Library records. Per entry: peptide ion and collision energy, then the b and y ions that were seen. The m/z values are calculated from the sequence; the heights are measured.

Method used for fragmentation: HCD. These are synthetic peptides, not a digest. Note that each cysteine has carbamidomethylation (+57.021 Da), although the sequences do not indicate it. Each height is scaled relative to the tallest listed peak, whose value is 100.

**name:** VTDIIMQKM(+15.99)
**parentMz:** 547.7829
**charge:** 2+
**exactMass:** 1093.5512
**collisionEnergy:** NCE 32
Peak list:
166.053 50.6 (y1)
201.123 88.3 (b2)
294.148 100.0 (y2)
316.150 93.5 (b3)
422.207 40.3 (y3)
429.234 28.6 (b4)
542.318 2.6 (b5)
553.247 94.8 (y4)
666.331 92.2 (y5)
779.415 23.4 (y6)
894.442 46.8 (y7)
995.490 22.1 (y8)

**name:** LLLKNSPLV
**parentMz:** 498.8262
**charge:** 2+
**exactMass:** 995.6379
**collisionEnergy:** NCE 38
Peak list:
118.086 57.0 (y1)
227.175 100.0 (b2)
231.170 13.0 (y2)
328.223 50.0 (y3)
335.218 6.0 (b6^2)
340.259 9.0 (b3)
383.745 4.0 (b7^2)
415.255 20.0 (y4)
468.354 4.0 (b4)
529.298 3.0 (y5)
582.397 8.0 (b5)
657.393 19.0 (y6)
669.429 73.0 (b6)
766.482 5.0 (b7)
770.477 28.0 (y7)
879.566 4.0 (b8)
883.561 4.0 (y8)

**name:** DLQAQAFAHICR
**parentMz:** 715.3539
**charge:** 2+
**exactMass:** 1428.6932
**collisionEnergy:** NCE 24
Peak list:
357.177 66.7 (b3)
428.214 33.3 (b4)
585.293 66.7 (y4)
601.298 66.7 (y10^2)
656.330 66.7 (y5)
657.840 66.7 (y11^2)
803.398 66.7 (y6)
874.435 100.0 (y7)
1002.494 66.7 (y8)
1073.531 66.7 (y9)

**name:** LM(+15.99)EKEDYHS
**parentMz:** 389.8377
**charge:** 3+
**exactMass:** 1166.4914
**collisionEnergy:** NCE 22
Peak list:
106.050 9.0 (y1)
243.109 3.0 (y2)
261.127 5.0 (b2)
324.157 2.0 (b5^2)
381.671 3.0 (b6^2)
389.672 10.0 (y6^2)
390.169 100.0 (b3)
406.172 8.0 (y3)
454.193 24.0 (y7^2)
521.199 6.0 (y4)
527.711 98.0 (y8^2)
531.732 4.0 (b8^2)
650.242 8.0 (y5)
925.397 1.0 (b7)

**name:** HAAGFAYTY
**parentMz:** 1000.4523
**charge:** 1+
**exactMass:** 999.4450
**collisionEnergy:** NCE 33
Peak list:
182.081 1.0 (y1)
209.103 100.0 (b2)
280.140 30.0 (b3)
283.129 11.0 (y2)
337.162 34.0 (b4)
446.192 5.0 (y3)
484.230 64.0 (b5)
555.267 79.0 (b6)
664.298 4.0 (y5)
718.331 42.0 (b7)
792.356 3.0 (y7)
819.378 13.0 (b8)

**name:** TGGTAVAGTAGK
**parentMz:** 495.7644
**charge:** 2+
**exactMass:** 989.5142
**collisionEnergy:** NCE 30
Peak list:
159.076 50.0 (b2)
204.134 19.0 (y2)
216.098 25.0 (b3)
317.146 22.0 (b4)
388.183 16.0 (b5)
433.241 32.0 (y5)
487.251 25.0 (b6)
504.278 100.0 (y6)
603.346 94.0 (y7)
674.383 72.0 (y8)
775.431 15.0 (y9)
832.452 47.0 (y10)
889.474 27.0 (y11)

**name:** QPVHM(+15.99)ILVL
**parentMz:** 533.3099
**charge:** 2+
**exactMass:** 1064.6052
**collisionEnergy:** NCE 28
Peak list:
132.102 60.0 (y1)
231.170 100.0 (y2)
305.144 6.0 (b5^2)
344.254 4.0 (y3)
361.686 50.0 (b6^2)
418.228 60.0 (b7^2)
462.246 2.0 (b4)
467.763 12.0 (b8^2)
609.281 6.0 (b5)
722.365 34.0 (b6)
835.449 50.0 (b7)
934.518 18.0 (b8)

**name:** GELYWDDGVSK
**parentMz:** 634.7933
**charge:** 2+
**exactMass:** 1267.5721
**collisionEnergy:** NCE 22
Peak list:
147.113 2.0 (y1)
187.071 28.0 (b2)
234.145 10.0 (y2)
300.155 57.0 (b3)
390.235 4.0 (y4)
463.219 19.0 (b4)
485.219 13.0 (y8^2)
505.262 7.0 (y5)
541.761 36.0 (y9^2)
606.283 1.0 (y10^2)
620.289 30.0 (y6)
649.298 7.0 (b5)
764.325 2.0 (b6)
806.368 100.0 (y7)
969.431 75.0 (y8)
1035.442 3.0 (b9)
1082.515 19.0 (y9)

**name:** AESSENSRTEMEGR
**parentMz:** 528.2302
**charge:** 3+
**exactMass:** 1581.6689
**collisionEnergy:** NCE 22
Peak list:
201.087 21.0 (b2)
288.119 2.0 (b3)
483.227 1.0 (y8^2)
492.223 1.0 (y4)
540.249 4.0 (y9^2)
604.770 4.0 (y10^2)
648.286 11.0 (y11^2)
691.802 100.0 (y12^2)
756.323 4.0 (y13^2)

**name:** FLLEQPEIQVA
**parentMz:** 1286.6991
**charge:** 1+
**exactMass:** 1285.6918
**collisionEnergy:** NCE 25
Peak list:
261.160 3.0 (b2)
317.182 3.0 (y3)
374.244 4.0 (b3)
430.266 2.0 (y4)
503.286 6.0 (b4)
631.345 25.0 (b5)
656.361 100.0 (y6)
728.398 6.0 (b6)
784.420 12.0 (y7)
857.440 18.0 (b7)
913.463 2.0 (y8)
970.524 50.0 (b8)
1026.547 3.0 (y9)
1098.583 37.0 (b9)
1197.651 46.0 (b10)

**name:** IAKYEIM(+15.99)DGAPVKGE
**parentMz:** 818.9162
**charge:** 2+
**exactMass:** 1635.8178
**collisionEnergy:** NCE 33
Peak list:
185.128 11.0 (b2)
205.082 3.0 (y2)
313.223 10.0 (b3)
333.177 100.0 (y3)
432.245 7.0 (y4)
476.287 32.0 (b4)
519.252 4.0 (b9^2)
529.298 80.0 (y5)
600.335 7.0 (y6)
605.329 23.0 (b5)
657.357 21.0 (y7)
718.413 10.0 (b6)
726.856 9.0 (y13^2)
762.374 12.0 (y14^2)
772.384 13.0 (y8)
865.449 2.0 (b7)
919.419 14.0 (y9)
980.476 5.0 (b8)
1032.503 14.0 (y10)
1108.534 22.0 (b10)
1161.546 14.0 (y11)
1304.656 7.0 (b12)
1324.609 18.0 (y12)

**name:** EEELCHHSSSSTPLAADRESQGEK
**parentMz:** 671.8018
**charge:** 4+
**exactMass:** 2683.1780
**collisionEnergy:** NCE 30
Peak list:
147.113 17.0 (y1)
259.092 22.0 (b2)
333.177 7.0 (y3)
388.135 11.0 (b3)
417.209 15.0 (y7^2)
434.221 19.0 (y12^3)
468.187 3.0 (b7^2)
510.241 2.0 (y9^2)
511.703 2.0 (b8^2)
545.760 11.0 (y10^2)
548.267 5.0 (y5)
598.735 3.0 (b10^2)
602.302 9.0 (y11^2)
629.633 23.0 (y18^3)
650.828 100.0 (y12^2)
675.319 36.0 (y19^3)
692.775 3.0 (b12^2)
701.352 15.0 (y13^2)
728.663 78.0 (y20^3)
744.868 16.0 (y14^2)
766.357 50.0 (y21^3)
788.384 33.0 (y15^2)
797.844 2.0 (b14^2)
803.684 37.0 (b22^3)
809.372 79.0 (y22^3)
831.900 34.0 (y16^2)
833.411 9.0 (y7)
846.698 8.0 (b23^3)
852.386 15.0 (y23^3)
875.416 40.0 (y17^2)
943.946 25.0 (y18^2)
1012.475 3.0 (y19^2)
1019.475 7.0 (y9)
1090.512 7.0 (y10)
1300.649 2.0 (y12)

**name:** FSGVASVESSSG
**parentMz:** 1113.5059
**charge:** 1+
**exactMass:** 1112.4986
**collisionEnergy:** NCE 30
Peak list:
163.071 21.4 (y2)
235.108 39.3 (b2)
292.129 66.1 (b3)
337.135 32.2 (y4)
391.198 96.4 (b4)
462.235 100.0 (b5)
466.178 48.2 (y5)
549.267 66.1 (b6)
565.246 28.6 (y6)
648.335 71.4 (b7)
652.278 37.5 (y7)
777.378 58.9 (b8)
864.410 26.8 (b9)

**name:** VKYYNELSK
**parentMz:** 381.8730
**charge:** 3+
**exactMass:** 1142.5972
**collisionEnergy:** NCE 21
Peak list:
147.113 17.0 (y1)
174.118 3.0 (y3^2)
228.171 7.0 (b2)
234.145 59.0 (y2)
277.652 1.0 (b4^2)
295.661 3.0 (y5^2)
334.674 6.0 (b5^2)
347.229 55.0 (y3)
377.193 5.0 (y6^2)
391.234 3.0 (b3)
399.195 9.0 (b6^2)
458.724 8.0 (y7^2)
476.271 40.0 (y4)
522.772 100.0 (y8^2)
554.297 7.0 (b4)
590.314 15.0 (y5)
668.340 6.0 (b5)
753.378 8.0 (y6)
797.383 11.0 (b6)
916.441 8.0 (y7)